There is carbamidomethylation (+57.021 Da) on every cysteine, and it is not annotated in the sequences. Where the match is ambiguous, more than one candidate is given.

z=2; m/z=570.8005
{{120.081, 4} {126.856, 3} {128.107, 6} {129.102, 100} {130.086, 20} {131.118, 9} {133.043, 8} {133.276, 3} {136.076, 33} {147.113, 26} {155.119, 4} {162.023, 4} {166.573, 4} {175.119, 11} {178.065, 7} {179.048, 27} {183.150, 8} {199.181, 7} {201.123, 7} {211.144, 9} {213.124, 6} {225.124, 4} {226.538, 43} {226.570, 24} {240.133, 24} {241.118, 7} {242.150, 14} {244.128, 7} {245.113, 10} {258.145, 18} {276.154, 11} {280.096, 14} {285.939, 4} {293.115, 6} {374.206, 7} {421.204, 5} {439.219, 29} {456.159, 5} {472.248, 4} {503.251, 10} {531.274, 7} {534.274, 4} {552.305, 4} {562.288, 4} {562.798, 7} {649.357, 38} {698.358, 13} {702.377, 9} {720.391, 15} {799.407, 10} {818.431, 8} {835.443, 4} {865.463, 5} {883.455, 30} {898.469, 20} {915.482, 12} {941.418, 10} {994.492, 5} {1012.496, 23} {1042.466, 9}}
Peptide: KEYAPIYEK [low, 50%] / KEYAPLYEK [low, 50%]
Fragment matches (top candidate): y1-H2O 129.102, y5 649.357, Imm-Y 136.076, y7 883.455, y3 439.219, y1 147.113, b2-H2O 240.133, y8 1012.496, y1-NH3 130.086, b2 258.145, y6 720.391, y2 276.154, int PIYE 503.251, b6 702.377, b2-NH3 241.118, int PIY 374.206, b8 994.492, b3 421.204, prec-NH3++ 562.288, y4 552.305

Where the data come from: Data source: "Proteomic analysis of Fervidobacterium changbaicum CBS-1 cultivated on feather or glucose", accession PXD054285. Organism of origin: Fervidobacterium changbaicum. Sample details: strain: CBS-1; genome: CP026721. The proteins were cleaved with trypsin. Measured on Orbitrap Exploris 480.